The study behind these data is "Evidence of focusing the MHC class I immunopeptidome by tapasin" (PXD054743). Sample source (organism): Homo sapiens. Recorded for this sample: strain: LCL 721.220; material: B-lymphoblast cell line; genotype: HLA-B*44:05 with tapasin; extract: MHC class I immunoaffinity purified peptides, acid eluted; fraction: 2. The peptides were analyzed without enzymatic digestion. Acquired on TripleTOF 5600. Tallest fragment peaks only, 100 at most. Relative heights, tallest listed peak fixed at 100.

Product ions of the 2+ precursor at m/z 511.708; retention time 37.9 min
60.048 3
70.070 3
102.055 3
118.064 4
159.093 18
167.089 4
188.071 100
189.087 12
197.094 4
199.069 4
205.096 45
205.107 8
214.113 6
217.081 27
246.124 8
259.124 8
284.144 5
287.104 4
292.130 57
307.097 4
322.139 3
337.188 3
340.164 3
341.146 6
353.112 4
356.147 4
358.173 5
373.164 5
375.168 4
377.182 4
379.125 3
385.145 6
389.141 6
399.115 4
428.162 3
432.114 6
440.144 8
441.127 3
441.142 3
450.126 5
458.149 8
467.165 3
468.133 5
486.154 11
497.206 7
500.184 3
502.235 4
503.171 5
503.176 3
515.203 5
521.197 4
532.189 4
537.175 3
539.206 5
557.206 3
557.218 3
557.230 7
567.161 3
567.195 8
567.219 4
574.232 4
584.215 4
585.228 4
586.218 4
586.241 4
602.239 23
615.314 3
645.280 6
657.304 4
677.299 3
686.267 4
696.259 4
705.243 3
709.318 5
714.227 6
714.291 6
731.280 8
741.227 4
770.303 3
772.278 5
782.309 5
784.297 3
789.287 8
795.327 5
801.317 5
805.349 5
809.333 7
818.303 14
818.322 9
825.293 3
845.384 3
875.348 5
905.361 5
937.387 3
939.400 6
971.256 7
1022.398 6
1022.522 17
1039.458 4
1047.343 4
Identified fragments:
  205.10 y1
  292.13 y2
  217.08 b2
  503.17 b5
  602.24 b6
  731.28 b7
  199.07 b2-H2O
  189.09 a2
  1022.40 prec
  102.06 imm(E)
  159.09 imm(W)
Likeliest peptide: SEGDNVESW, very high, 99%
Calculated mass: 1021.3989 Da
Backbone bonds with an ion: 5 of 8
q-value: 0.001
From protein: Zinc finger CCHC domain-containing protein 7 (ZCCHC7, Q8N3Z6)
Position in protein: 168-176
Stretches of unproven order: S1-E2, G3-N5